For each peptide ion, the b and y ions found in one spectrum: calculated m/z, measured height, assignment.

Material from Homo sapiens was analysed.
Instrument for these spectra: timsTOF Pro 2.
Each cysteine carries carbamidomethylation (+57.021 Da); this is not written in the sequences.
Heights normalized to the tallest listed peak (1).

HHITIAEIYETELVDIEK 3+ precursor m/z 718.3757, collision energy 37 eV
275.125	0.175 = b2
276.155	0.391 = y2
388.209	0.631 = b3
389.239	0.406 = y3
401.714	0.600 = b7++
458.256	0.278 = b8++
473.758	0.378 = y8++
489.257	0.213 = b4
504.266	0.475 = y4
538.280	0.262 = y9++
539.788	0.222 = b9++
602.341	0.216 = b5
603.335	0.562 = y5
604.309	0.194 = b10++
619.811	0.422 = y10++
654.833	0.419 = b11++
673.378	0.300 = b6
716.419	0.734 = y6
719.354	0.234 = b12++
740.875	0.153 = y12++
775.896	0.219 = b13++
776.393	0.306 = y13++
802.421	0.750 = b7
845.461	0.491 = y7
882.944	0.341 = b15++
915.505	0.853 = b8
946.509	1.000 = y8
1075.552	0.603 = y9
1078.568	0.409 = b9
1207.611	0.291 = b10
1238.615	0.369 = y10
1308.658	0.128 = b11
1351.699	0.069 = y11
1437.701	0.184 = b12

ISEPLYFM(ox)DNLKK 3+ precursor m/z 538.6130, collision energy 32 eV
330.166	0.416 = b3
427.219	0.307 = b4
456.236	0.905 = y7++
502.335	0.066 = y4
537.768	0.657 = y8++
540.303	0.336 = b5
594.310	0.328 = y9++
617.362	0.438 = y5
642.836	1.000 = y10++
703.366	0.409 = b6
734.363	0.511 = b12++
750.874	0.839 = y12++
764.397	0.314 = y6
911.466	0.423 = y7
1074.529	0.643 = y8
1284.666	0.168 = y10

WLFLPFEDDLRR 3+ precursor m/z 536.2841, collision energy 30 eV
444.304	0.297 = y3
524.265	1.000 = y8++
559.331	0.374 = y4
560.323	0.420 = b4
580.807	0.543 = y9++
654.341	0.313 = y10++
674.358	0.323 = y5
710.883	0.518 = y11++
803.401	0.205 = y6
950.469	0.220 = y7
1047.522	0.215 = y8
1048.514	0.103 = b8

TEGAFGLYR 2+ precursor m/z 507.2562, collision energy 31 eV
288.119	0.195 = b3
451.266	0.279 = y3
508.288	0.241 = y4
655.356	0.352 = y5
676.330	0.274 = b7
726.393	0.369 = y6
783.415	1.000 = y7
912.457	0.230 = y8

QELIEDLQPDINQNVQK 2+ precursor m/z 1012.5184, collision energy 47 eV
258.108	1.000 = b2
275.171	0.851 = y2
371.193	0.631 = b3
484.277	0.605 = b4
488.283	0.447 = y4
613.319	0.421 = b5
616.341	0.518 = y5
728.346	0.693 = b6
730.384	0.465 = y6
841.430	0.553 = b7
843.468	0.368 = y7
958.495	0.544 = y8
969.489	0.553 = b8
1055.548	0.737 = y9
1183.607	0.430 = y10
1296.691	0.386 = y11
1411.718	0.290 = y12
1540.760	0.386 = y13
1653.844	0.167 = y14

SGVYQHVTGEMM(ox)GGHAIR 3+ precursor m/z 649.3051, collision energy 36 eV
244.129	0.556 = b3
288.203	0.463 = y2
359.240	0.257 = y3
379.192	0.323 = y7++
407.193	0.766 = b4
496.299	0.551 = y4
529.749	0.575 = b10++
535.251	0.192 = b5
553.320	0.280 = y5
588.268	0.299 = y11++
595.269	0.313 = b11++
610.342	0.435 = y6
637.803	0.093 = y12++
672.310	1.000 = b6
706.332	0.430 = y13++
757.377	0.248 = y7
770.361	0.266 = y14++
771.378	0.285 = b7
794.338	0.402 = b15++
851.893	0.266 = y15++
872.426	0.304 = b8
888.418	0.271 = y8
929.448	0.271 = b9
1017.460	0.093 = y9
1058.490	0.266 = b10
1074.482	0.243 = y10
1175.530	0.192 = y11
1189.531	0.047 = b11
1274.598	0.243 = y12
1411.657	0.107 = y13

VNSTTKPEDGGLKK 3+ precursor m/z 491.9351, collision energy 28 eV
502.335	0.357 = y5
536.803	1.000 = y10++
587.327	0.821 = y11++
630.843	0.548 = y12++
631.341	0.810 = b6
687.865	0.536 = y13++
746.404	0.583 = y7
843.457	0.512 = y8
1072.600	0.190 = y10
1086.506	0.214 = b11
1199.590	0.369 = b12

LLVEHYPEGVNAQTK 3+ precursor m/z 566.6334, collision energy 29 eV
447.256	0.146 = y4
472.246	0.175 = y9++
519.766	0.210 = b9++
561.299	0.238 = y5
622.307	0.302 = y11++
626.322	0.097 = b11++
660.367	0.314 = y6
686.828	0.417 = y12++
717.389	0.255 = y7
736.362	1.000 = y13++
755.409	0.080 = b6
792.904	0.292 = y14++
846.432	0.179 = y8
943.484	0.354 = y9
981.504	0.059 = b8
1038.526	0.226 = b9
1106.548	0.050 = y10
1137.594	0.153 = b10
1243.607	0.141 = y11
1372.649	0.021 = y12

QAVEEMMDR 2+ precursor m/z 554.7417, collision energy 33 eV
299.171	0.203 = b3
421.186	0.413 = y3
552.227	0.579 = y4
557.257	0.203 = b5
681.269	0.542 = y5
688.297	0.340 = b6
810.312	1.000 = y6
909.380	0.616 = y7
980.418	0.196 = y8

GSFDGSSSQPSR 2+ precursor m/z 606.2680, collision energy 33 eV
359.204	0.560 = y3
487.262	0.738 = y4
574.294	0.655 = y5
661.326	0.226 = y6
748.358	0.512 = y7
805.380	0.393 = y8
853.332	0.976 = b9
920.407	0.476 = y9
1067.475	1.000 = y10

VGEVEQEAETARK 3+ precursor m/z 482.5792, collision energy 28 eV
286.140	1.000 = b3
374.251	0.383 = y3
385.208	0.389 = b4
475.299	0.259 = y4
531.265	0.586 = y9++
580.799	0.611 = y10++
604.341	0.401 = y5
645.320	0.327 = y11++
673.831	0.438 = y12++
675.378	0.284 = y6
804.421	0.222 = y7
932.480	0.290 = y8
1061.522	0.148 = y9